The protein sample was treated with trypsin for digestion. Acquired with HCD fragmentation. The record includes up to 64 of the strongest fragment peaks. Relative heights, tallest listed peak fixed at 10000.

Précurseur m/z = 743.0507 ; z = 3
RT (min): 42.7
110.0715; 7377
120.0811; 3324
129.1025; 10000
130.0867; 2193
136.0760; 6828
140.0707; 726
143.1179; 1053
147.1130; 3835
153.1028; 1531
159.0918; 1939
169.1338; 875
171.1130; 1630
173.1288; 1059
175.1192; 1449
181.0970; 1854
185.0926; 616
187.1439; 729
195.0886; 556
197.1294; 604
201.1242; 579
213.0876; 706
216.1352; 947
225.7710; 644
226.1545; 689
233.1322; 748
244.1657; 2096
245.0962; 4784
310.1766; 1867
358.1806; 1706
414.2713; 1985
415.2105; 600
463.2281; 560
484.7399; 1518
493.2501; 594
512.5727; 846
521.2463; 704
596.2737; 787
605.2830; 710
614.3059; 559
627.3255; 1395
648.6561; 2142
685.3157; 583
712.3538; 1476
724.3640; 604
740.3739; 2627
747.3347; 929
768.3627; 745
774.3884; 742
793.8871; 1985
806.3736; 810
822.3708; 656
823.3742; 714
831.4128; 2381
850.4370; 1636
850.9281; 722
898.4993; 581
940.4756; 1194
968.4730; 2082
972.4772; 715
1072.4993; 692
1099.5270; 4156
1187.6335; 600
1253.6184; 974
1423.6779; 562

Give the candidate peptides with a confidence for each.
LGIPM[Oxidation]IYGIDAVHGHNNVYK
Match confidence: 99%

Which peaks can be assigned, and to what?
110.0715: immonium H; 129.1025: y1-H2O; 130.0867: y1-NH3; 136.0760: immonium Y; 143.1179: a2; 147.1130: y1; 153.1028: b2-H2O; 171.1130: b2; 310.1766: y2; 358.1806: internal-IPM[Oxidation]; 484.7399: y8 2+; 521.2463: internal-PM[Oxidation]IY; 648.6561: y17 3+; 712.3538: y13 2+; 774.3884: y6; 793.8871: y14 2+; 831.4128: y7; 850.4370: y15 2+; 940.4756: y17-CH4SO 2+; 968.4730: y8; 972.4772: y17 2+